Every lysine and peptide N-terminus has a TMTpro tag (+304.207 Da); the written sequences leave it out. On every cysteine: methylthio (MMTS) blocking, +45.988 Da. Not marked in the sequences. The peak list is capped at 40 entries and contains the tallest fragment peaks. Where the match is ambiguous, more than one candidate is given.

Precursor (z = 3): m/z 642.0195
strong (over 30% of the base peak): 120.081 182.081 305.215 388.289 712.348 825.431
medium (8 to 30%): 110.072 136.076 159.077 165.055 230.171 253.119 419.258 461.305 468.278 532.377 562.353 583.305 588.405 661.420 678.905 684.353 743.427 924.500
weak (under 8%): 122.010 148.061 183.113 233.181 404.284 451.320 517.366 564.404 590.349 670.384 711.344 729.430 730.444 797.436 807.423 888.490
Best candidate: YDEIVKEVSAY, secure, 99%
Modifications: only the fixed ones | Calculated monoisotopic mass: 1923.0486 Da | Mass error: -6.2 ppm | Intensity explained: 65% | Bonds covered: 9 of 10 | Protein: Elongation factor 1-alpha 2 (EEF1A2, Q05639) | Neutral mass: 1923.037 Da | Specificity: one end was not made by the enzyme | Residues the ladder does not order: V8-S9
Fragment matches:
b3	712.35
b4	825.43
y1	182.08
intact tag	305.22
imm. Y	136.08
b2	583.31
b7++	743.43
internal KE	562.35
b6++	678.91
internal SA	159.08
y2	253.12
internal VKE	661.42
a3	684.35
b5	924.50
b1	468.28
internal VK	532.38
a4	797.44
b4-H2O	807.42

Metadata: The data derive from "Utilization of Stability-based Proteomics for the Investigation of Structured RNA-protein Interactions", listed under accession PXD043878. Material from Homo sapiens was analysed. Experimental condition: strain: LNCaP; material: nuclear lysate. Proteins were subjected to digestion with trypsin. Spectra were recorded on Orbitrap Exploris 480 using HCD fragmentation.